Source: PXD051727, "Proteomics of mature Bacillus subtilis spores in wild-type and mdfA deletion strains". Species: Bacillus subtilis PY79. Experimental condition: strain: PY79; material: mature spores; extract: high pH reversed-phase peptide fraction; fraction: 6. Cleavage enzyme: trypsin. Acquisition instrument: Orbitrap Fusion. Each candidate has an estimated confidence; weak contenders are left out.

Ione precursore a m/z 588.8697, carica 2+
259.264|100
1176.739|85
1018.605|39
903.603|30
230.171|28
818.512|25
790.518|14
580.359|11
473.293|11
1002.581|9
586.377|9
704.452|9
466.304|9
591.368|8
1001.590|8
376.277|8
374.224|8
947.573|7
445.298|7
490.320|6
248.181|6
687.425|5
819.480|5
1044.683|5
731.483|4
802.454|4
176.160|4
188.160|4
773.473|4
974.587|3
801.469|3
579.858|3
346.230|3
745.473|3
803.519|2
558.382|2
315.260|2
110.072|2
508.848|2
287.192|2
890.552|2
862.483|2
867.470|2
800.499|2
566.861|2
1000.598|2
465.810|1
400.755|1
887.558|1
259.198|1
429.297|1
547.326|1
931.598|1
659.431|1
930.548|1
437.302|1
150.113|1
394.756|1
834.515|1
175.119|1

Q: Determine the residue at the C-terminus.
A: K (lysine).

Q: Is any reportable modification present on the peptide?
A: Modified: yes (a TMT 6/10/11-plex tag on the N-terminus and a TMT 6/10/11-plex tag on K7).

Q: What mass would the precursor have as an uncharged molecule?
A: 1175.725 Da [(m/z − 1.00728) × 2].

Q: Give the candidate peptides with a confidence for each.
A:
1. [TMT6plex]-GSVLTNK[TMT6plex] - very high

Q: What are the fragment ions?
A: 230.171 -> cleaved tag; 259.198 -> a1; 287.192 -> b1; 346.230 -> a2; 374.224 -> b2; 376.277 -> y1; 445.298 -> a3; 473.293 -> b3; 490.320 -> y2; 558.382 -> a4; 580.359 -> precursor-NH3^2; 586.377 -> b4; 591.368 -> y3; 659.431 -> a5; 687.425 -> b5; 704.452 -> y4; 773.473 -> a6; 801.469 -> b6; 803.519 -> y5; 890.552 -> y6; 1176.739 -> precursor

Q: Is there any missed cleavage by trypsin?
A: No site was missed.

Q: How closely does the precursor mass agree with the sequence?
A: A theoretical m/z of 588.8713 puts the error at -2.6 ppm.

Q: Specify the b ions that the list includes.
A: b1, b2, b3, b4, b5 and b6.

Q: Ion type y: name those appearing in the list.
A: y1, y2, y3, y4, y5 and y6.